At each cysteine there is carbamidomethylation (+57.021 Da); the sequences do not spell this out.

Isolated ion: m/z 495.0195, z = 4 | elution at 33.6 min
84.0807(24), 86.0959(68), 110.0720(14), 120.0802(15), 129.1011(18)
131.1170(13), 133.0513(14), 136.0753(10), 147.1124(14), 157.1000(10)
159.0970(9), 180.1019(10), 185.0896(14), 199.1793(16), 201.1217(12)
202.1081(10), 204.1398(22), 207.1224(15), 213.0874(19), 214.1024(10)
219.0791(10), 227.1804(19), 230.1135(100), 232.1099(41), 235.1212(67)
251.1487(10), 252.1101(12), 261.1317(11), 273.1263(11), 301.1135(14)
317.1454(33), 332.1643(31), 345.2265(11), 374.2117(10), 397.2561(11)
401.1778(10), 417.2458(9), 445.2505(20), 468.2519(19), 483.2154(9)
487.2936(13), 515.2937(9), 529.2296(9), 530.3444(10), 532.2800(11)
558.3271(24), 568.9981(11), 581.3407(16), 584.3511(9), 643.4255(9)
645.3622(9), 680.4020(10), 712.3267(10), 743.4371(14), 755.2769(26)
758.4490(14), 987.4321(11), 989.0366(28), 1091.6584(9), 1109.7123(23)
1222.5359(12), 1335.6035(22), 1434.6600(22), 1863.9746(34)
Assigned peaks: y1 +K (147.1124) | y10 (1109.7123) | y16 (1863.9746) | b11 (1335.6035) | y1-18 (129.1011) | prec^2 (989.0366) | immonium K-17 (84.0807) | immonium L/I (86.0959) | immonium H (110.0720)
Ranking:
1) LCVNHEDVRPDIVLLGK (prob. 0.90)
Mods: only the fixed ones | Elemental formula: C86H145N25O26S | Precursor error: -1.2 ppm | Neutral mass: 1976.049 Da

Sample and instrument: This sample is of Schistosoma haematobium origin. Conditions of this sample: run type: fraction series; strain: Egyptian strain; extract: OFFGEL fraction, trypsin digest; fraction: 9. Proteins were proteolysed with trypsin. These spectra were measured on TripleTOF 5600.